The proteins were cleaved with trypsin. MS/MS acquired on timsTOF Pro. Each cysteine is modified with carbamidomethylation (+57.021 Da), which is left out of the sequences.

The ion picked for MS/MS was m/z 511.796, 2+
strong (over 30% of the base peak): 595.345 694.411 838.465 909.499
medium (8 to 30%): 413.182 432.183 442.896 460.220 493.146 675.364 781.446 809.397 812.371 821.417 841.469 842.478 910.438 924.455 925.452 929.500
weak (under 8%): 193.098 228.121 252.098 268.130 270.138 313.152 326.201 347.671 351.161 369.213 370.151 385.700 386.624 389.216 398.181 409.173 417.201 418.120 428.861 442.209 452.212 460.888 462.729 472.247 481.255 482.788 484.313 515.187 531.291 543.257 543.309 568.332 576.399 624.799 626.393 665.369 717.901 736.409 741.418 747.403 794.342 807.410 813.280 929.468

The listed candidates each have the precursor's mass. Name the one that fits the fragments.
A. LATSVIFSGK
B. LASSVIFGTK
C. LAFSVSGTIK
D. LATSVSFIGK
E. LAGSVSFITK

E fits best.

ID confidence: almost certain
Assignments: 595.345 [y5]; 694.411 [y6]; 781.446 [y7]; 838.465 [y8]; 909.499 [y9]